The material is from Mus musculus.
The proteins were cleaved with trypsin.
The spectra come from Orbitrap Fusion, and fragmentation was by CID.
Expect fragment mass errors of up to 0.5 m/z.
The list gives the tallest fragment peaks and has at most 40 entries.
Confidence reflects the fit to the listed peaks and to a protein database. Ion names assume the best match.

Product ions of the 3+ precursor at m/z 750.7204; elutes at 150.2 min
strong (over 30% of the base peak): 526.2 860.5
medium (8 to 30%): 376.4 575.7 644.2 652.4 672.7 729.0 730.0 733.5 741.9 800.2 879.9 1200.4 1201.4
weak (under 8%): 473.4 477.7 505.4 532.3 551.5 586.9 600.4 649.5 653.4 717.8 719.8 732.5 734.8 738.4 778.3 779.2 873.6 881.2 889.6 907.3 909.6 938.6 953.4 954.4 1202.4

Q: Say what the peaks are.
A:
- 376.4: y1
- 505.4: y2
- 526.2: y7++
- 532.3: b5
- 551.5: b10++
- 575.7: y8++
- 644.2: y9++
- 649.5: b12++
- 652.4: y3
- 653.4: y3 isotope
- 672.7: y10++
- 729.0: y11++
- 778.3: y12++
- 800.2: b15++
- 860.5: y13++
- 873.6: b16++
- 907.3: b8
- 909.6: y14++
- 953.4: y6
- 954.4: y6 isotope
- 1200.4: b11
- 1201.4: b11 isotope

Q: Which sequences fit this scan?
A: DGEMVYVIGHVPPGFFEK(tmt)
Certainty: 99%

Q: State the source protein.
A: Acid sphingomyelinase-like phosphodiesterase 3b (Smpdl3b, P58242), residues 227 to 244.

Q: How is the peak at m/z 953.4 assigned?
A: The peak at m/z 953.4 comes from y6, that is, the last 6 residues (PGFFEK), charge 1+.

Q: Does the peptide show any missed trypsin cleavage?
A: Count: 0.

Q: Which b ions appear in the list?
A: b5, b8, b10, b11, b12, b15 and b16.